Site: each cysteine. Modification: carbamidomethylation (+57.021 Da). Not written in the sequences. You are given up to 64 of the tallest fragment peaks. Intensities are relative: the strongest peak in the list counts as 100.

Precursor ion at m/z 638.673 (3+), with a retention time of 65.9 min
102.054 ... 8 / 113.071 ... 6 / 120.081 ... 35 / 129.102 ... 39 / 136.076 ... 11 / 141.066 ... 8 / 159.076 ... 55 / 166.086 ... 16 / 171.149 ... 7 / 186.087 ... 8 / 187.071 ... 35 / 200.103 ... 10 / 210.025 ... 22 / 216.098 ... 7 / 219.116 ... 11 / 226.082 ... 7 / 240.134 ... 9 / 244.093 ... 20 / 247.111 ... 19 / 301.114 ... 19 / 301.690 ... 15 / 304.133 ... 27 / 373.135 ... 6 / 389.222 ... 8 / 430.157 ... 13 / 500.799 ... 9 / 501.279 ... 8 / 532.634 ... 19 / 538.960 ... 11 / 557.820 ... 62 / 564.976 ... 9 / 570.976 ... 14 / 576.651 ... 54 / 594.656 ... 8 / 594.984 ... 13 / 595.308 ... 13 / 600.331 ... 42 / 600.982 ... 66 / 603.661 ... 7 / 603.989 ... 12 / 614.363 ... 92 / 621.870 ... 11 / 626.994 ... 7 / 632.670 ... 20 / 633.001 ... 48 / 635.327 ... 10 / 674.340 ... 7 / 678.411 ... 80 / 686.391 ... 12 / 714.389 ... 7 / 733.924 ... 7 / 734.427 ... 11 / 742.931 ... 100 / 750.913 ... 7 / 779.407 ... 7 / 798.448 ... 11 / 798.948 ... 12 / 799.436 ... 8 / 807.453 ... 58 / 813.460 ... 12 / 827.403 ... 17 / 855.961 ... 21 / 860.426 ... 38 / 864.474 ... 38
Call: DANEEKINAVVETGRRL
Match confidence: 99%
Other contenders: n/a
Modified residues: none
Chemical formula: C79H136N26O29
Monoisotopic mass: 1912.9967 Da
Explained intensity: 62%
Bonds covered: 9 of 16
Taxon: Homo sapiens
Measured neutral mass: 1912.997 Da
Order not fixed by the main ion series: A9-E12, T13-L17
Peak annotations: imm. E 102.05, a2 159.08, internal AN 186.09, b2 187.07, internal NE-CO 216.10, internal NE-H2O 226.08, internal NE 244.09, b3 301.11, y5++ 301.69, internal NEE 373.14, b4 430.16, y9++ 500.80, y10++ 557.82, y15+++ 576.65, y16+++ 600.33, y11++ 614.36, prec-H2O+++ 632.67, prec-NH3+++ 633.00, y12++ 678.41, y6-NH3 714.39, y13-H2O++ 733.92, y13-H2O++ M+1 734.43, y13++ 742.93, y14-H2O++ 798.45, y14-H2O++ M+1 798.95, y14++ 807.45, y7-NH3 813.46, y15-NH3++ 855.96, y15++ 864.47

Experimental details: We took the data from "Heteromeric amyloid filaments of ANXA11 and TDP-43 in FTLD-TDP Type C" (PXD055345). The sample was taken from Homo sapiens. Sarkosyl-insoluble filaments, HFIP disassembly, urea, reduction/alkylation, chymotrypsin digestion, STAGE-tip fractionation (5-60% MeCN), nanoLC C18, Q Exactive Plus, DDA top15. Conditions of this sample: material: prefrontal cortex, sarkosyl-insoluble filament extract; clinical group: FTLD-TDP type C; extract: sarkosyl-insoluble, chymotrypsin digest; fraction: 3. Digestion enzyme: chymotrypsin. These are HCD spectra acquired on Q Exactive Plus.